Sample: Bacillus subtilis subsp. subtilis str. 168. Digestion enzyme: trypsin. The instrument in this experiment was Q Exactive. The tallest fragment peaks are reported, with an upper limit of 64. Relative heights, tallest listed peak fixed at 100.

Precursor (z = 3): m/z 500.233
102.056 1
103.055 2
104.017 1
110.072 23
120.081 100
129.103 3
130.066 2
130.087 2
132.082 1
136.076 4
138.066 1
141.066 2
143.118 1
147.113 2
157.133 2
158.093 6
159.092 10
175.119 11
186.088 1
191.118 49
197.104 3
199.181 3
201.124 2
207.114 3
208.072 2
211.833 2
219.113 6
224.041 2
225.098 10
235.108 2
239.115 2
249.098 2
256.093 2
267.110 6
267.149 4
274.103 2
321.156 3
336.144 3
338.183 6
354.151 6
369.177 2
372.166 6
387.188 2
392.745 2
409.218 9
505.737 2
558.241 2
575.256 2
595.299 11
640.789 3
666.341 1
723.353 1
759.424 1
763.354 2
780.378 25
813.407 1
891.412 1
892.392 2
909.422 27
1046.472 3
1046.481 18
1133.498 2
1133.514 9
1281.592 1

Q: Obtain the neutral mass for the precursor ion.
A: It comes to 1497.677 Da, via (m/z − 1.00728) × 3.

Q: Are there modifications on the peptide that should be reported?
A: The answer is no.

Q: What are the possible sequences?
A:
1. AFFSHEGQWAYR, 99%

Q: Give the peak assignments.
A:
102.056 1 E immonium
103.055 2 ?
104.017 1 ?
110.072 23 H immonium
120.081 100 F immonium
129.103 3 ?
130.066 2 ?
130.087 2 ?
132.082 1 ?
136.076 4 Y immonium
138.066 1 ?
141.066 2 ?
143.118 1 ?
147.113 2 ?
157.133 2 ?
158.093 6 y_1-17
159.092 10 W immonium
175.119 11 y_1
186.088 1 int GQ
191.118 49 a_2
197.104 3 int SH-28
199.181 3 ?
201.124 2 ?
207.114 3 int FS-28
208.072 2 ?
211.833 2 ?
219.113 6 b_2
224.041 2 ?
225.098 10 int SH
235.108 2 int FS
239.115 2 int HE-28
249.098 2 int HE-18
256.093 2 ?
267.110 6 int HE
267.149 4 ?
274.103 2 ?
321.156 3 y_2-17
336.144 3 ?
338.183 6 y_2
354.151 6 ?
369.177 2 ?
372.166 6 int FSH
387.188 2 ?
392.745 2 ?
409.218 9 y_3
505.737 2 ?
558.241 2 ?
575.256 2 ?
595.299 11 y_4
640.789 3 y_10^2+
666.341 1 ?
723.353 1 y_5
759.424 1 ?
763.354 2 y_6-17
780.378 25 y_6
813.407 1 ?
891.412 1 y_7-18
892.392 2 y_7-17
909.422 27 y_7
1046.472 3 ?
1046.481 18 y_8
1133.498 2 ?
1133.514 9 y_9
1281.592 1 ?

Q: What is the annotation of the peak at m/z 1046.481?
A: What appears at m/z 1046.481 is y_8, namely the last 8 residues (HEGQWAYR), charge 1+.

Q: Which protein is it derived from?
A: D-alanine--D-alanyl carrier protein ligase (dltA, P39581), residues 368 to 379.

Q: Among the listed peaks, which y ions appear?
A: y1, y2, y3, y4, y5, y6, y7, y8, y9 and y10.

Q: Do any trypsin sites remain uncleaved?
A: None present.